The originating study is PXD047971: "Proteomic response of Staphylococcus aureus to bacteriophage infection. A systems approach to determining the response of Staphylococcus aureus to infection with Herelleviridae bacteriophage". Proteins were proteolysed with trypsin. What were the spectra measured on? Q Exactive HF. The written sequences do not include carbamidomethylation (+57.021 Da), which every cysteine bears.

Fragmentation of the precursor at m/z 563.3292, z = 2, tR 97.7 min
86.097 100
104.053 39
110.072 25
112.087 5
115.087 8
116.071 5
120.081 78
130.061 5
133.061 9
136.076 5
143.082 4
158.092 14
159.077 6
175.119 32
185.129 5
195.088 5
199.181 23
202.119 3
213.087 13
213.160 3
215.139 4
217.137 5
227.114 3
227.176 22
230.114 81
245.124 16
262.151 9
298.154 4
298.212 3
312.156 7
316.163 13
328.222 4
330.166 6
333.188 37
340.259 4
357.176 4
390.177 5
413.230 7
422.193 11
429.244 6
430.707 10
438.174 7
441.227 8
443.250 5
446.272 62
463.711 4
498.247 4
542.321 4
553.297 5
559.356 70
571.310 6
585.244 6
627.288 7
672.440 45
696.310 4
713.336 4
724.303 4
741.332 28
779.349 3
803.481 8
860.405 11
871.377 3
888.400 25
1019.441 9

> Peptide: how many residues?
The peptide is 11 residues long.

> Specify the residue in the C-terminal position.
The residue is asparagine (N).

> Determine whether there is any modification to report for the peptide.
No modification to report.

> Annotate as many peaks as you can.
133.061 (y1 +N); 230.114 (y2 +P); 143.082 (b2 +AA); 357.176 (b4 +VD); 571.310 (b6 +TL); 213.087 (y2-NH3); 553.297 (b6-H2O); 115.087 (a2); 312.156 (internal DTL-H2O); 328.222 (internal TLI); 330.166 (internal DTL); 443.250 (internal DTLI); 86.097 (imm. L/I)

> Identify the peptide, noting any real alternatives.
AAVDTLIVIPN - 0.98

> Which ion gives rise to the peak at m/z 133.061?
The annotation at m/z 133.061 is y1, which stands for the last residue (N), charge 1+.

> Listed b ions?
b2, b4 and b6.

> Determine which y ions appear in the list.
y1 and y2.

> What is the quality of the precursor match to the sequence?
The theoretical value, m/z 563.3293, yields a relative error of -0.2 ppm.